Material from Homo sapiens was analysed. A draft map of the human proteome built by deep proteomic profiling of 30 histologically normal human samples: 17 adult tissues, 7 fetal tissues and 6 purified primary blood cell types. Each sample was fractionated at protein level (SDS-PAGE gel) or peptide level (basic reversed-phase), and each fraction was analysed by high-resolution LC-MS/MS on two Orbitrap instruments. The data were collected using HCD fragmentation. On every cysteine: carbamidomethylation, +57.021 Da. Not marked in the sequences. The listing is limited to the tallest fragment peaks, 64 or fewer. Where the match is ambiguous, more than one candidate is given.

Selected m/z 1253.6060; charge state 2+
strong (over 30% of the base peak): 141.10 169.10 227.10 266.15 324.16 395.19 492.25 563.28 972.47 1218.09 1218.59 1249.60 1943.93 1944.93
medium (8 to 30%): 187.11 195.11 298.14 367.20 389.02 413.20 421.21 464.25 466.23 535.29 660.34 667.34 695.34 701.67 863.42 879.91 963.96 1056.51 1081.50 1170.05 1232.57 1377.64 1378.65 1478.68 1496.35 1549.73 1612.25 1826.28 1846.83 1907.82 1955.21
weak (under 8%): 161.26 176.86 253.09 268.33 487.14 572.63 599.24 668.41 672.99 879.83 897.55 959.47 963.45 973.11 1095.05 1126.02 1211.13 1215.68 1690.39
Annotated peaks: 187.11 is y2, 413.20 is y4, 1249.60 is y12, 1549.73 is y16, 1943.93 is y20, 972.47 is y20^2+, 1056.51 is y22^2+, 1218.09 is y25^2+, 169.10 is b2, 266.15 is b3, 395.19 is b4, 492.25 is b5, 563.28 is b6, 660.34 is b7, 298.14 is y3-H2O, 466.23 is y5-H2O, 1232.57 is y12-NH3, 963.96 is y20-NH3^2+, 141.10 is a2, 367.20 is a4, 464.25 is a5, 535.29 is a6, 195.11 is PP internal, 227.10 is PE internal, 324.16 is PPE internal, 421.21 is PPEP internal, 1218.59 is y25^2+ iso1, 1944.93 is y20 iso1
Peptide candidates:
* APPEPAPPAEATGAPAPSRPCAPEPA 99%
Modified residues: only the fixed ones
Calculated monoisotopic mass: 2505.1958 Da
Mass error: +0.6 ppm
Intensity explained: 75%
Source protein: Matrix-remodeling-associated protein 7 (MXRA7, P84157)
Location: 40-65
Taxon: Homo sapiens
Order not fixed by the main ion series: P8-E10, A11-A14, P15-A22, P23-E24, P25-A26